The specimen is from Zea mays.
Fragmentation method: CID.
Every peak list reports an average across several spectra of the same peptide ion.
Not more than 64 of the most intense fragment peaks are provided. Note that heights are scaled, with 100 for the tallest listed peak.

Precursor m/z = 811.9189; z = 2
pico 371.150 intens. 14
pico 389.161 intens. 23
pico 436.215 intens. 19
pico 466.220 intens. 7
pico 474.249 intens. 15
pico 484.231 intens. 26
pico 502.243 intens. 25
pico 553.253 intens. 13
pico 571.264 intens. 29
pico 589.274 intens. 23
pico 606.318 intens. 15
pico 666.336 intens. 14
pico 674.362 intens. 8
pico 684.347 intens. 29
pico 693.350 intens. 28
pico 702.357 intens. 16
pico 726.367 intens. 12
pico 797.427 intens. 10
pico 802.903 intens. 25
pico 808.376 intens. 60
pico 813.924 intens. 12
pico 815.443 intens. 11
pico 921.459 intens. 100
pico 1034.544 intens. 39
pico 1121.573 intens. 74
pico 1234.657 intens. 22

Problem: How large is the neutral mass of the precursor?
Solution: From (m/z − 1.00728) × 2 we get 1621.823 Da.

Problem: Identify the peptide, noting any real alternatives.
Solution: ATN[Deamidated]TLSIIDSGIGMTK (confident, 99%)

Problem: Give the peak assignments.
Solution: 371.15: b4-H2O, 389.16: b4, 436.22: y4, 474.25: a5, 484.23: b5-H2O, 502.24: b5, 571.26: b6-H2O, 589.27: b6, 606.32: y6, 674.36: a7, 684.35: b7-H2O, 693.35: y7, 702.36: b7, 797.43: b8-H2O, 802.90: precursor-H2O^2, 808.38: y8, 815.44: b8, 921.46: y9, 1034.54: y10, 1121.57: y11, 1234.66: y12

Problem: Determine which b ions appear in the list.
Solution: b4, b5, b6, b7 and b8.

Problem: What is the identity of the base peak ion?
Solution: The identity of the m/z 921.459 peak is y9: the last 9 residues (IDSGIGMTK), charge 1+.